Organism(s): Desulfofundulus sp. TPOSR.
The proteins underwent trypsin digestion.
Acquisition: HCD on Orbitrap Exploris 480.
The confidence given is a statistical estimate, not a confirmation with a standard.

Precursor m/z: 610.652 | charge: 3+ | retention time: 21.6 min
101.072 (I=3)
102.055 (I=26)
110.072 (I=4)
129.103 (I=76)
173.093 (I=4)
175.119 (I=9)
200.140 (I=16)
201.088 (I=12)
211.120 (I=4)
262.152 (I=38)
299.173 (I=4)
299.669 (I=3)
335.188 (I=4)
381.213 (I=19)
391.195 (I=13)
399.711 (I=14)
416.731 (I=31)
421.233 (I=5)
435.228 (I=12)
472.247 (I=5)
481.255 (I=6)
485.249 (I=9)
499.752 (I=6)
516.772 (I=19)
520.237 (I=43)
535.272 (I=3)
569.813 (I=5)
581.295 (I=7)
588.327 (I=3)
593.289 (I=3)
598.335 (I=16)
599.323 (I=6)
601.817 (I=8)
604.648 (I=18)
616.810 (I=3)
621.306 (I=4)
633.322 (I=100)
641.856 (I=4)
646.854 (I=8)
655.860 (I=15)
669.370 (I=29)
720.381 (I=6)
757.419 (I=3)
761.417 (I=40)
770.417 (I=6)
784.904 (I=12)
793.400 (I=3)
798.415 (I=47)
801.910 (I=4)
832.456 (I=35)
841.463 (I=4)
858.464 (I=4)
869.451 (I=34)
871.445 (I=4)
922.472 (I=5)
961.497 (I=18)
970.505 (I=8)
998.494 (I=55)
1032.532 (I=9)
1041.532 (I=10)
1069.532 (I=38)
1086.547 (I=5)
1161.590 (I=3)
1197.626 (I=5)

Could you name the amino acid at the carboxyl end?
That is arginine (R).

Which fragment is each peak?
{"imm(Q)": 101.072, "imm(E)": 102.055, "int. AE-CO": 173.093, "y1": 175.119, "int. AK": 200.140, "int. AE": 201.088, "b2-NH3": 211.120, "y2": 262.152, "b5++": 299.669, "b6++": 335.188, "y6++": 381.213, "y3": 391.195, "b7++": 399.711, "y7++": 416.731, "b8++": 435.228, "y8-H2O++": 472.247, "y8++": 481.255, "b4": 485.249, "b9++": 499.752, "y9++": 516.772, "y4": 520.237, "b10++": 535.272, "y10++": 581.295, "b5": 598.335, "b11++": 599.323, "p-H2O+++": 604.648, "y11++": 616.810, "y5": 633.322, "b12-H2O++": 646.854, "b12++": 655.860, "b6": 669.370, "b13++": 720.381, "y6": 761.417, "a7": 770.417, "b14++": 784.904, "b7": 798.415, "y14++": 801.910, "y7": 832.456, "b8": 869.451, "y15-NH3++": 871.445, "y8": 961.497, "a9": 970.505, "b9": 998.494, "y9": 1032.532, "a10": 1041.532, "b10": 1069.532, "y10": 1161.590, "b11": 1197.626}

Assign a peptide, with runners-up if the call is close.
1) ARQELAEAEAKLEESR, probability 99%

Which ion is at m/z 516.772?
The signal at m/z 516.772 corresponds to y9++, namely the last 9 residues (AEAKLEESR), charge 2+.